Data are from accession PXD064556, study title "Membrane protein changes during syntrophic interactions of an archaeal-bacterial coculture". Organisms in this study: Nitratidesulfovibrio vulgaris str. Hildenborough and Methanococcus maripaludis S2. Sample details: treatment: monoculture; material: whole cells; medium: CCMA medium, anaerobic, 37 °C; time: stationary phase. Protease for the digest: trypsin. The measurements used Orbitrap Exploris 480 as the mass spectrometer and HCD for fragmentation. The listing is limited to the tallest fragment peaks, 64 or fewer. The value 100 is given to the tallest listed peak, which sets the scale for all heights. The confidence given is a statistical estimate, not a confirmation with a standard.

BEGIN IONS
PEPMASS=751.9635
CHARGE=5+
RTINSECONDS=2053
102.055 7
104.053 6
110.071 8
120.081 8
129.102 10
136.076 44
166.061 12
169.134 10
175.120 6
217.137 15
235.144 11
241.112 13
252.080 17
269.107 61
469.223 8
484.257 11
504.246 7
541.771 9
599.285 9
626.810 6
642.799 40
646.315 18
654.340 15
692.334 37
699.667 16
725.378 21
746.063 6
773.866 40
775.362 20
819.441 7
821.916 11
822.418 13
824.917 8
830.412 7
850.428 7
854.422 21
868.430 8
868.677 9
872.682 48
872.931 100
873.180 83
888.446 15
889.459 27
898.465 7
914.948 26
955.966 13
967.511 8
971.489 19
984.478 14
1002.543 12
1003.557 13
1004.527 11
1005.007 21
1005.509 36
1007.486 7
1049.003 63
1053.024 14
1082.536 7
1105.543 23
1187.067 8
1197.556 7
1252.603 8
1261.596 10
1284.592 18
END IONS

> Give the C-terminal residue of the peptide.
Arginine [R].

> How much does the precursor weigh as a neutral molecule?
It is 3754.781 Da, since (m/z − 1.00728) × 5 gives that value.

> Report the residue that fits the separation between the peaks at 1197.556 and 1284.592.
Difference 87.036, in line with serine (S) (residue mass 87.032).

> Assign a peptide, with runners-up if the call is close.
MHPDRSELGNRELLFDGEIYVSDDLEAGKMYR (prob. 0.99)

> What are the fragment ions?
102.055 immonium E; 104.053 immonium M; 110.071 immonium H; 120.081 immonium F; 136.076 immonium Y; 175.120 y1; 241.112 a2; 269.107 b2; 469.223 y3; 484.257 y8(2+); 541.771 y9(2+); 599.285 y10(2+); 642.799 y11(2+); 654.340 y5; 692.334 y12(2+); 699.667 b18(3+); 725.378 y6; 773.866 y13(2+); 824.917 b14(2+); 830.412 y14(2+); 854.422 y7; 955.966 b16(2+); 967.511 y8; 984.478 b17(2+); 1049.003 b18(2+); 1082.536 y9; 1105.543 b19(2+); 1187.067 b20(2+); 1197.556 y10; 1252.603 prec(3+); 1284.592 y11

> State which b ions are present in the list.
b2, b14, b16, b17, b18, b19 and b20.